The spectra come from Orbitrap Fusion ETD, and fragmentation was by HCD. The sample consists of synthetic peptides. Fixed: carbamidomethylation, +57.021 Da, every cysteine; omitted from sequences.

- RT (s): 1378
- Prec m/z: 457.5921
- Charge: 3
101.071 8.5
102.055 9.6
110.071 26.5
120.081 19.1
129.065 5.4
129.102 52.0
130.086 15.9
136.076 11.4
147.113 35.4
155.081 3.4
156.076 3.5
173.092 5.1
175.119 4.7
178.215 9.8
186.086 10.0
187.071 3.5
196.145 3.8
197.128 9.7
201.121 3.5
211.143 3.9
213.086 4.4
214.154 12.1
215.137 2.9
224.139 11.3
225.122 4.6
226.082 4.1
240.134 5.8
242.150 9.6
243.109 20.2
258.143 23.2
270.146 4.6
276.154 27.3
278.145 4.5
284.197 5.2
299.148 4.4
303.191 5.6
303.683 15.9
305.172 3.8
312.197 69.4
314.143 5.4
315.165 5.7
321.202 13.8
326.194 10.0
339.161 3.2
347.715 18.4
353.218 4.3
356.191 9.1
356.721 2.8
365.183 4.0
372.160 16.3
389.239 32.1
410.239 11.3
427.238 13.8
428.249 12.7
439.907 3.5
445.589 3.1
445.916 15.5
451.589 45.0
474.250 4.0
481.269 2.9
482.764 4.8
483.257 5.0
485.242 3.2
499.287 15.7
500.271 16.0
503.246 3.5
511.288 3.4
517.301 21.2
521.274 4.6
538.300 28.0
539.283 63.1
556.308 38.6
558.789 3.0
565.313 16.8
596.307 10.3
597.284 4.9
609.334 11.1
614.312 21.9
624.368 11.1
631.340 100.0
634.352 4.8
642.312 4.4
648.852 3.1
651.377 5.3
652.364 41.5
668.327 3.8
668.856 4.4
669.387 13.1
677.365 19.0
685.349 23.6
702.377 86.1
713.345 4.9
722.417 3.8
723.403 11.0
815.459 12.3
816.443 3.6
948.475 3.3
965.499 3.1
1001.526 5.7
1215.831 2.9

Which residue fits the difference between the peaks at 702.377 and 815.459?
The spacing of 113.082 matches leucine or isoleucine (L/I), whose residue mass is 113.084.

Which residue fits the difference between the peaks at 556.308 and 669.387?
The separation is 113.079, consistent with leucine or isoleucine (L/I) at residue mass 113.084.

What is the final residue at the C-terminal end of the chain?
Residue: lysine (K).

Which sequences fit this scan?
QIKGEIANQLEK
Match confidence: near certain, 99%

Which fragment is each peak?
147.113 (y1 +K), 276.154 (y2 +E), 389.239 (y3 +L), 517.301 (y4 +Q), 631.340 (y5 +N), 702.377 (y6 +A), 815.459 (y7 +I), 1001.526 (y9 +GE), 565.313 (y10++ +K), 242.150 (b2 +QI), 556.308 (b5 +KGE), 669.387 (b6 +I), 129.102 (y1-H2O), 130.086 (y1-NH3), 258.143 (y2-H2O), 499.287 (y4-H2O), 500.271 (y4-NH3), 614.312 (y5-NH3), 685.349 (y6-NH3), 224.139 (b2-H2O), 225.122 (b2-NH3), 353.218 (b3-NH3), 410.239 (b4-NH3), 538.300 (b5-H2O), 539.283 (b5-NH3), 270.146 (b5-NH3++), 651.377 (b6-H2O), 652.364 (b6-NH3), 326.194 (b6-H2O++), 722.417 (b7-H2O), 723.403 (b7-NH3), 965.499 (b9-NH3), 482.764 (b9-H2O++), 483.257 (b9-NH3++), 101.071 (a1), 214.154 (a2), 451.589 (p-H2O+++), 186.086 (AN internal), 187.071 (GE internal), 243.109 (NQ internal), 314.143 (ANQ internal), 315.165 (KGE internal), 356.191 (NQL internal), 428.249 (IKGE internal), 485.242 (NQLE internal), 102.055 (imm(E))

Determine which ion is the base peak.
mz=631.340; ion=y5; description=the last 5 residues (NQLEK), charge 1+

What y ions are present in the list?
y1, y2, y3, y4, y5, y6, y7, y9 and y10.